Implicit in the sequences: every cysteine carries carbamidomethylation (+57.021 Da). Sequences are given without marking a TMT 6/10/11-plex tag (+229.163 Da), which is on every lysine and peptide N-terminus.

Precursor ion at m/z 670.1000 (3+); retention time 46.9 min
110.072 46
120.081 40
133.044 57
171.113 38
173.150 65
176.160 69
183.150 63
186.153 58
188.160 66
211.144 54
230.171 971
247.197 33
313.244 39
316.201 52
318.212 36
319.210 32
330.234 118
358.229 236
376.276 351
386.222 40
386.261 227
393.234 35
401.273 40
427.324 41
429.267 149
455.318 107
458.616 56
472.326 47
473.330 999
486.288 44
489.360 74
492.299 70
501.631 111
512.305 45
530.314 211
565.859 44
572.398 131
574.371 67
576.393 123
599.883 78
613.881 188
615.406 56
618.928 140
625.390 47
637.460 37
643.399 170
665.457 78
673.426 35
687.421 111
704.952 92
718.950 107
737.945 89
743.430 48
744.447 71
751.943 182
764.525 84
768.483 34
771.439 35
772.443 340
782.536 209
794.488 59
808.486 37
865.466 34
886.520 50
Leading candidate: QATLEPKPIVPK - 99%
Calculated mass: 2007.2701 Da | Explained intensity: 67% | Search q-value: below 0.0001 | From protein: Junctophilin-2 (Jph2, Q9ET78) | Protein positions: 619-630 | Protein's organism: Mus musculus | Measured neutral mass: 2007.278 Da
Fragment ions: 183.150 [internal PI-CO]; 211.144 [internal PI]; 230.171 [whole tag]; 330.234 [a1]; 358.229 [b1]; 376.276 [y1]; 401.273 [a2]; 429.267 [b2]; 455.318 [y2-H2O]; 473.330 [y2]; 512.305 [b3-H2O]; 530.314 [b3]; 572.398 [y3]; 613.881 [b7^2+]; 615.406 [a4]; 618.928 [y7^2+]; 625.390 [b4-H2O]; 643.399 [b4]; 665.457 [internal PKPI]; 718.950 [b9^2+]; 744.447 [a5]; 764.525 [internal PKPIV]; 768.483 [b10^2+]; 772.443 [b5]; 782.536 [y5]

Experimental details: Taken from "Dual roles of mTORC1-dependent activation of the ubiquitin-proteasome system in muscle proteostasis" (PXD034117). Species of origin: Mus musculus. The sample: material: skeletal muscle. Proteolysis: trypsin. Measured on Q Exactive HF.